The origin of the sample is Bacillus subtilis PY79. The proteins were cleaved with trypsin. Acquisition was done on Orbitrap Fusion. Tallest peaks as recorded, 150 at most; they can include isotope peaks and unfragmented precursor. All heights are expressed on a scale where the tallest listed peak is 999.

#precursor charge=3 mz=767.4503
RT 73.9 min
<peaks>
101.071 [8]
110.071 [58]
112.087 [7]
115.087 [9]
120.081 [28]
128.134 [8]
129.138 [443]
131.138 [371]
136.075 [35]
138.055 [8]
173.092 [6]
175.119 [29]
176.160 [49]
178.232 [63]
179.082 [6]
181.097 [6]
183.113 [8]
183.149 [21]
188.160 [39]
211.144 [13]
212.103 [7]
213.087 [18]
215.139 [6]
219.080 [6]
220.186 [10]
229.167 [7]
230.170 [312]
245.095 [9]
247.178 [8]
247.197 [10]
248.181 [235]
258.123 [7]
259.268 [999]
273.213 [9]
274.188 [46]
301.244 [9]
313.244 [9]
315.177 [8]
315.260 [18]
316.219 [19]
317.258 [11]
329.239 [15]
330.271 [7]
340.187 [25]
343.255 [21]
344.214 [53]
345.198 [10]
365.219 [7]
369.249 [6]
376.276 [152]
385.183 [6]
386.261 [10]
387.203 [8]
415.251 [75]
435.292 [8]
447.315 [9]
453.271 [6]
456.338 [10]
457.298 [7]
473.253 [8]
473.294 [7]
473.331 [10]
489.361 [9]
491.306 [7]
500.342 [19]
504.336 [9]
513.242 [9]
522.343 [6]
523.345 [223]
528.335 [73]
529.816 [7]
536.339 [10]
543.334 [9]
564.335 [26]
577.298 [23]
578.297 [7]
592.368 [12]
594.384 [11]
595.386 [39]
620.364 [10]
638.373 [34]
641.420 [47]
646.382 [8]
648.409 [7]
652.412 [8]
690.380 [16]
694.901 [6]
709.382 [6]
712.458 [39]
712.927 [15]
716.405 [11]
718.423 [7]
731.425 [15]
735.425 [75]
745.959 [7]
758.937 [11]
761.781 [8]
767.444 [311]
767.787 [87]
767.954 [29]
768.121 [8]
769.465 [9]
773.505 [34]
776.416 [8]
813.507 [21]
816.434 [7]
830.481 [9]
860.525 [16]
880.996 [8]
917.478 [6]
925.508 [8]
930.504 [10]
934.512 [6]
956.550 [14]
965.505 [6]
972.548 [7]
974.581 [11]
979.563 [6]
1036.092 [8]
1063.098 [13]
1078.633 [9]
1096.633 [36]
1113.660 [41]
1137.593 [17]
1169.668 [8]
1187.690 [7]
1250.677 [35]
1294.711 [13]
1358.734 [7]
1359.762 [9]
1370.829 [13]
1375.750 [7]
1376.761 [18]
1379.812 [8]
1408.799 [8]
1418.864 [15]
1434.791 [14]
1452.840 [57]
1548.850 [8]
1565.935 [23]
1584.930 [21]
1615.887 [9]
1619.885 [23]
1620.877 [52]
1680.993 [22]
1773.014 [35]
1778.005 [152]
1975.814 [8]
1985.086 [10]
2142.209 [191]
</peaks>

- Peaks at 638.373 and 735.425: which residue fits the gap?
  Between the peaks lies a gap of 97.052, matching proline (P), for which the residue mass is 97.053.

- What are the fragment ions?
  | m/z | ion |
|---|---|
| 376.276 | y1 |
| 523.345 | y2 |
| 638.373 | y3 |
| 735.425 | y4 |
| 1187.690 | y8 |
| 1773.014 | y14 |
| 344.214 | b1 |
| 415.251 | b2 |
| 528.335 | b3 |
| 641.420 | b4 |
| 712.458 | b5 |
| 813.507 | b6 |
| 1113.660 | b9 |
| 1452.840 | b12 |
| 1565.935 | b13 |
| 1778.005 | b15 |
| 620.364 | y3-H2O |
| 1096.633 | b9-NH3 |
| 880.996 | b15-NH3^2 |
| 316.219 | a1 |
| 500.342 | a3 |
| 761.781 | p-NH3^3 |
| 340.187 | PIE internal |
| 369.249 | AIIA internal |
| 453.271 | PIEL internal |
| 112.087 | Imm-R-NH3 |
| 120.081 | Imm-F |
| 230.170 | tag ion |
| 128.134 | reporter |
| 129.138 | reporter |
| 131.138 | reporter |

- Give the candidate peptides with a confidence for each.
  (+229.16)-NAIIATGSRPIELPN(+0.98)FK(+229.16) (prob. 99%)

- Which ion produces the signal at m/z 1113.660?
  For m/z 1113.660, the assignment is b9: the first 9 residues (NAIIATGSR), charge 1+.